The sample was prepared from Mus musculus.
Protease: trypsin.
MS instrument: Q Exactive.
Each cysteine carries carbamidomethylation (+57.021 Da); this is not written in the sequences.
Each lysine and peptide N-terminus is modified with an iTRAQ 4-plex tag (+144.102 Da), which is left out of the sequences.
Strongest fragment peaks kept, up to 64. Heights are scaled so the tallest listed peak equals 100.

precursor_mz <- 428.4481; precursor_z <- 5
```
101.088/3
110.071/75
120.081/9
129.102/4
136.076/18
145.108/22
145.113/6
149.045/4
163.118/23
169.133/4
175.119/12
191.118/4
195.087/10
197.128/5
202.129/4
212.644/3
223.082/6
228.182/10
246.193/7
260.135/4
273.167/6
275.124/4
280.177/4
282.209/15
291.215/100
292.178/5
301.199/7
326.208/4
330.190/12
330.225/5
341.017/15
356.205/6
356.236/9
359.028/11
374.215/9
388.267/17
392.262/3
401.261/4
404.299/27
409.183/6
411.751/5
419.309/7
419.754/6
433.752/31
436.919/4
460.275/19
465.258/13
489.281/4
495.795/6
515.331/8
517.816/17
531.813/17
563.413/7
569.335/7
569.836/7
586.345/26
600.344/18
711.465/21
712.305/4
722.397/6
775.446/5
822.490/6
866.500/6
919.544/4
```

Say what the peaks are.
- imm. H, 110.071
- imm. Y, 136.076
- intact tag, 145.108
- PV-CO internal, 169.133
- HG internal, 195.087
- PV internal, 197.128
- b1, 202.129
- b2, 273.167
- HH internal, 275.124
- y1, 291.215
- GK internal, 330.225
- b3-H2O, 356.205
- b3, 374.215
- y2, 404.299
- b6++, 433.752
- b11+++, 465.258
- y3-NH3, 515.331
- b8++, 531.813
- b9++, 600.344
- b6, 866.500

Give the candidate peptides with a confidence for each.
GATYGKPVHHGVNQLK
Confidence: secure, 99%
Alternative assignments: none close

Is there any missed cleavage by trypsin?
There are none.

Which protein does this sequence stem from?
Large ribosomal subunit protein eL15 (Rpl15, Q9CZM2), residues 78 to 93.